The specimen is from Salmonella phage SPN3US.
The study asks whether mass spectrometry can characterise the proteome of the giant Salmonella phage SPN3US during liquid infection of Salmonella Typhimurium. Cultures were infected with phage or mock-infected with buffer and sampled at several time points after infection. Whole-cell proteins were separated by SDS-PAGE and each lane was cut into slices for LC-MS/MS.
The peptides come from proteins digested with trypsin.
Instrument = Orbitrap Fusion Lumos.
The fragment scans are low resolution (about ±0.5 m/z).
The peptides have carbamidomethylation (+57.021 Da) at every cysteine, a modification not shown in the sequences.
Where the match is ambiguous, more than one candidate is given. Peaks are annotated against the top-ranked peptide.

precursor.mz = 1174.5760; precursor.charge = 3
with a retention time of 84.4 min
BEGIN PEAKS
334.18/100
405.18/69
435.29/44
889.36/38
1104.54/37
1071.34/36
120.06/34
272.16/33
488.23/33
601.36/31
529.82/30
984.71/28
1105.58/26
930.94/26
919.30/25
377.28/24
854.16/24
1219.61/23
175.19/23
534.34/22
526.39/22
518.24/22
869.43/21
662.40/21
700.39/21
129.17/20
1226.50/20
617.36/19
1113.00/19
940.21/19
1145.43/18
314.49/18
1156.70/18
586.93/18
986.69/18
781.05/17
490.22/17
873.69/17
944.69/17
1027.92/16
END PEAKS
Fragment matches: 120.06 Imm-F, 175.19 y_1, 272.16 y_2, 334.18 b_3, 405.18 b_4, 435.29 y_3, 490.22 a_5, 518.24 b_5, 534.34 y_4, 601.36 b_6-18, 662.40 y_5, 700.39 b_7-18, 854.16 b_16^2, 889.36 y_7 or b_17^2, 930.94 b_18-18^2, 940.21 b_18^2, 1027.92 y_18^2, 1104.54 y_9, 1105.58 y_9 isotope, 1219.61 y_10, 1226.50 y_22^2
Proposed sequence: ADFAITVEHSPSNVTDATPTLLDTNQVQVYPR, carrying a sodium ion in place of a proton (+21.982 Da) at an undetermined site (0.90)
Protein match: Uncharacterized protein (SPN3US_0022, G5DEB5)
Taxon: Salmonella phage
Precursor neutral mass: 3520.706 Da